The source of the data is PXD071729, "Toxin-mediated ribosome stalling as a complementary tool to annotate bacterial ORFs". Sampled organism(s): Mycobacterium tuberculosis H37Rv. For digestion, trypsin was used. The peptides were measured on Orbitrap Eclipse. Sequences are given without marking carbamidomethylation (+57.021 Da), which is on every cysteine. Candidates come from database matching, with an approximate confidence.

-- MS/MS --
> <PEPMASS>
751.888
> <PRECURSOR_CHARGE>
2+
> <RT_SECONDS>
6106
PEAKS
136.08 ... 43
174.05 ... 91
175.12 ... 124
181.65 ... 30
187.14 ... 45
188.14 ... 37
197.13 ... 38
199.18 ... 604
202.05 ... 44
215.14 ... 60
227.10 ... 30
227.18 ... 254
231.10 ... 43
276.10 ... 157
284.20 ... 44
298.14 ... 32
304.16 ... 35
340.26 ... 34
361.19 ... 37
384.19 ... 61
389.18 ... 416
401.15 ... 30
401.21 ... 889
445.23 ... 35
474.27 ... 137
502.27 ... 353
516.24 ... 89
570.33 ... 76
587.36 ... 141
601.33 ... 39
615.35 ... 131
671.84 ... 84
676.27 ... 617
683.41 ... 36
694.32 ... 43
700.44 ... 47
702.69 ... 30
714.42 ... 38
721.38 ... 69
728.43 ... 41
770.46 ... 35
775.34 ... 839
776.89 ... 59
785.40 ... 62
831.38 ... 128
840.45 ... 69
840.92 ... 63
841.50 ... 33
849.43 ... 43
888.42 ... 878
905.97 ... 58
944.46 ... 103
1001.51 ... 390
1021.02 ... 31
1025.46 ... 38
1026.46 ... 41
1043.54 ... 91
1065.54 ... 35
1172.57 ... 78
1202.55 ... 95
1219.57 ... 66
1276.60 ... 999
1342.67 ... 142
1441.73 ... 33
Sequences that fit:
#1 LLGW(diox)LLVCDPER | 0.90
PTMs: dioxidation on W4 | Monoisotopic mass: 1501.7599 Da | Source protein: HTH-type transcriptional regulator MmpR5 (mmpR5, I6Y8F7) | Position in protein: 39-50 | Species: Mycobacterium tuberculosis | Observed mass: 1501.761 Da
Fragment ions:
y1	175.12
a2	199.18
PE internal	227.10
b2	227.18
GW(diox) internal	276.10
b3	284.20
y2	304.16
y3-NH3	384.19
LGW(diox) internal	389.18
y3	401.21
a4	474.27
b4	502.27
y4	516.24
a5	587.36
b5	615.35
y5	676.27
a6	700.44
b6	728.43
y6	775.34
y7	888.42
y8	1001.51
y9-NH3	1202.55
y9	1219.57
y10	1276.60